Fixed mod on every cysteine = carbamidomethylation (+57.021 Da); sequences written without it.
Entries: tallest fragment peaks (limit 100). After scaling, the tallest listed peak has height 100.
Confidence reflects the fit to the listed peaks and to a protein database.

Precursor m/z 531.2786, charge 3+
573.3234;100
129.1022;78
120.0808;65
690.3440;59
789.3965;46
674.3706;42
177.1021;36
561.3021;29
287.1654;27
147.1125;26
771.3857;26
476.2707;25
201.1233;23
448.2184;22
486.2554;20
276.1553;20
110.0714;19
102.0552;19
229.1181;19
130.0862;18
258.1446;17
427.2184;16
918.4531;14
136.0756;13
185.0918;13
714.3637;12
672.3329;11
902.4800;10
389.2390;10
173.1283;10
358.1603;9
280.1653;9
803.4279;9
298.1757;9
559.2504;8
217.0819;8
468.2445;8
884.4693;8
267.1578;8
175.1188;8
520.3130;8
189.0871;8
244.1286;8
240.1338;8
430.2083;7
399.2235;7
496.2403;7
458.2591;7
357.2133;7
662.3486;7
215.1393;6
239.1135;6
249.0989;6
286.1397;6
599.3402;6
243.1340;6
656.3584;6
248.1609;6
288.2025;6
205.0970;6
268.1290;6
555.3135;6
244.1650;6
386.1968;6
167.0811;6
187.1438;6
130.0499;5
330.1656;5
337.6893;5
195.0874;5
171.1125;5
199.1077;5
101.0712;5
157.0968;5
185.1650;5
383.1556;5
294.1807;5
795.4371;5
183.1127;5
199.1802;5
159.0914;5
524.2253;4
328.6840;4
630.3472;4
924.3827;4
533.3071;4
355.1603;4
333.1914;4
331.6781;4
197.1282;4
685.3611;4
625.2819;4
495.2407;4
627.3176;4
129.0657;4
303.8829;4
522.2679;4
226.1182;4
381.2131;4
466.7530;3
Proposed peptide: GFKDLELDTPSIEK
Match probability: 0.99
Alternative assignments: n/a
Modifications: none
Chemical formula: C71H114N16O25
Share of listed intensity explained: 80%
Cleavages seen: 12 of 13
Protein match: Ryanodine receptor 2 (RYR2, Q92736)
Location: 2906-2919
Species: Homo sapiens
Precursor neutral mass: 1590.814 Da
Order taken from the database: G1-F2
Peaks accounted for:
* 102.0552 = E immonium
* 120.0808 = F immonium
* 129.1022 = y1-H2O
* 130.0862 = y1-NH3
* 147.1125 = y1
* 157.0968 = internal-PS-CO
* 167.0811 = internal-PS-H2O
* 171.1125 = internal-TP-CO
* 173.1283 = internal-SI-CO
* 177.1021 = a2
* 183.1127 = internal-SI-H2O
* 185.0918 = internal-PS
* 189.0871 = internal-DT-CO
* 199.1077 = internal-TP
* 201.1233 = internal-SI
* 205.0970 = b2
* 215.1393 = internal-LE-CO
* 217.0819 = internal-DT
* 229.1181 = internal-DL
* 243.1340 = internal-LE
* 244.1286 = internal-KD
* 258.1446 = y2-H2O
* 268.1290 = internal-TPS-H2O
* 276.1553 = y2
* 280.1653 = internal-PSI-H2O
* 286.1397 = internal-TPS
* 287.1654 = y5++
* 298.1757 = internal-PSI
* 328.6840 = y6-H2O++
* 330.1656 = internal-LDT
* 333.1914 = b3
* 337.6893 = y6++
* 357.2133 = internal-KDL
* 358.1603 = internal-DLE
* 386.1968 = y7-H2O++
* 389.2390 = y3
* 399.2235 = internal-TPSI
* 427.2184 = internal-LDTP
* 430.2083 = b4-H2O
* 448.2184 = b4
* 458.2591 = y4-H2O
* 476.2707 = y4
* 486.2554 = internal-KDLE
* 533.3071 = a5
* 555.3135 = y5-H2O
* 561.3021 = b5
* 573.3234 = y5
* 656.3584 = y6-H2O
* 662.3486 = a6
* 672.3329 = b6-H2O
* 674.3706 = y6
* 685.3611 = y12-H2O++
* 690.3440 = b6
* 771.3857 = y7-H2O
* 789.3965 = y7
* 803.4279 = b7
* 884.4693 = y8-H2O
* 902.4800 = y8
* 918.4531 = b8

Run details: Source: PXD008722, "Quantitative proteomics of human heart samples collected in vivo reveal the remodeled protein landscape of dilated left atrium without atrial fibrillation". Source species: Homo sapiens. Sample conditions: material: right atrium biopsy; clinical group: mitral valve regurgitation; fraction: 5. The proteins underwent trypsin digestion. For these measurements the instrument was Q Exactive and fragmentation was done by HCD.